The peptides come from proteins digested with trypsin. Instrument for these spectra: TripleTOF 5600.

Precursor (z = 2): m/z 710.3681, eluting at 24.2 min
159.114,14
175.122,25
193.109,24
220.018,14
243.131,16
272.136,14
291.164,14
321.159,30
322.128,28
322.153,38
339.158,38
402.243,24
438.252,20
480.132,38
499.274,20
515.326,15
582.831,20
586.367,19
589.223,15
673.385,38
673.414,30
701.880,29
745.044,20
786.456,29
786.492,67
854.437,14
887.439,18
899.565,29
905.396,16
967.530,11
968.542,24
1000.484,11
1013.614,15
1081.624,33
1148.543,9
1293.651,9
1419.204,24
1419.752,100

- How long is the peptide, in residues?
  A total of 13 residues.

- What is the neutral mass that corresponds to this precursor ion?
  1418.722 Da; that is (m/z − 1.00728) times 2.

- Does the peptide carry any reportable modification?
  Yes (oxidation on M4).

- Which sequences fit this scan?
  SGDM[Oxidation]NLLSALINR
Certainty: 99%

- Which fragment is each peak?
  786.492 y7 | 673.385 y6 | 899.565 y8 | 175.122 y1 | 402.243 y3 | 586.367 y5 | 905.396 b9 | 515.326 y4 | 1013.614 y9 | 272.136 y2-NH3 | 1000.484 b10-H2O

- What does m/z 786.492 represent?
  m/z 786.492 = y7; the last 7 residues (LSALINR), charge 1+.

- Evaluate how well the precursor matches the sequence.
  Theoretical m/z 710.3667; mass error +2.0 ppm.